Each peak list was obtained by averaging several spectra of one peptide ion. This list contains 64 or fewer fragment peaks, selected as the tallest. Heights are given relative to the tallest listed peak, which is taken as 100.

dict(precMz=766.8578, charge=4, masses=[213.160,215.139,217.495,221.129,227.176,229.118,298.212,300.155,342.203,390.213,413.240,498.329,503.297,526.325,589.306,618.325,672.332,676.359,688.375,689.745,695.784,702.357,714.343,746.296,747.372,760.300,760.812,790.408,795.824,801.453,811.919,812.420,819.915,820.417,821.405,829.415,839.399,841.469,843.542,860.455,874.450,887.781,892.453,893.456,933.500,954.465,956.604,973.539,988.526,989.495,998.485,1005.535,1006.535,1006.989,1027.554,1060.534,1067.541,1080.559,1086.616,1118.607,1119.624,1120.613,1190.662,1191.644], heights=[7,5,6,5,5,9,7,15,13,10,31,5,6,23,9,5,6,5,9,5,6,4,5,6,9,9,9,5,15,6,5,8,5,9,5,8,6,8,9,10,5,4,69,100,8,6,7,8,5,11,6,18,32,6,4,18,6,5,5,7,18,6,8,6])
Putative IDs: {"VIM[Oxidation]EGHQGDEYDEALSTLAELEDIGWK": "90%"}
Mods: oxidation on M3 | Calculated monoisotopic mass: 3063.4019 Da | Matched intensity: 18% | Protein: Magnesium transport protein CorA (corA, P0ABI4) | Location: 161-187 | Organism: Escherichia coli | Order not fixed by the main ion series: V1-I2, M3-D12, L15-L18, G25-K27
What each peak is: {"213.160": "b2", "390.213": "y3", "503.297": "y4", "618.325": "y5", "695.784": "b12++", "747.372": "y6", "760.300": "b13++", "760.812": "b13++ 13C", "795.824": "b14++", "829.415": "y15-NH3++", "860.455": "y7", "989.495": "y8", "1060.534": "y9"}

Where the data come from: The sample was obtained from Escherichia coli. Fragmented by HCD.